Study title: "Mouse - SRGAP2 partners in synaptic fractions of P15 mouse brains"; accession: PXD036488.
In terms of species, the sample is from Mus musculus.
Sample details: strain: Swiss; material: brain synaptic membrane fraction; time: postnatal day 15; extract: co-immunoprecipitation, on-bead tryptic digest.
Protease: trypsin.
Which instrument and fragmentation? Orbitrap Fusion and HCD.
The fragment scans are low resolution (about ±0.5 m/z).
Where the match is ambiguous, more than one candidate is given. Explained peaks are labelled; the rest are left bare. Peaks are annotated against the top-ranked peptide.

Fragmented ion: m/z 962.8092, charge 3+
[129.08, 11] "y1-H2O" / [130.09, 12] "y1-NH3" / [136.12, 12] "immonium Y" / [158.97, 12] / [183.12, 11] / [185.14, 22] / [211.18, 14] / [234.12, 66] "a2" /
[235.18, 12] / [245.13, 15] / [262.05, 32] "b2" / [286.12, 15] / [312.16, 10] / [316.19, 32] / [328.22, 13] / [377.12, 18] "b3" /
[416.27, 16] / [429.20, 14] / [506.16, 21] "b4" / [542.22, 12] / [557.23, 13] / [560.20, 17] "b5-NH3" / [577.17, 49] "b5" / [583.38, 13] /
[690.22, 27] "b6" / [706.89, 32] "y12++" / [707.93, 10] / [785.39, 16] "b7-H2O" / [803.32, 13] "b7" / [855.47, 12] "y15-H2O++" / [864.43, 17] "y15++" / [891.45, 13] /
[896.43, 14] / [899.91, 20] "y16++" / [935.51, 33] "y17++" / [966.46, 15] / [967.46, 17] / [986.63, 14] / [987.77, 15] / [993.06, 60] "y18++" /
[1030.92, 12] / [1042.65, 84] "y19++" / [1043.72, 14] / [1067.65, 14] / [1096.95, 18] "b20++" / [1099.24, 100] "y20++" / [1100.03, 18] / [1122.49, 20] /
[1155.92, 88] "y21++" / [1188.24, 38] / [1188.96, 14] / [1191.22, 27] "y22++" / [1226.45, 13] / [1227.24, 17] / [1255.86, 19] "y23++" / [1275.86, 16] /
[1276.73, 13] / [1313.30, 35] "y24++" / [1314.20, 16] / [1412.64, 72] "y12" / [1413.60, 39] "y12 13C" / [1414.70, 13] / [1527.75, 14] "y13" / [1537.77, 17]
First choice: NFDEAIIVDAASLDPESLYQRTYAGK (99%)
Molecular formula: C128H196N32O44
Precursor mass error: -0.9 ppm
Cleavages seen: 13 of 25
Organism: Mus musculus
Measured neutral mass: 2885.406 Da
Residues whose order the peaks leave open: N1-F2, S12-L13, P15-Q20, R21-K26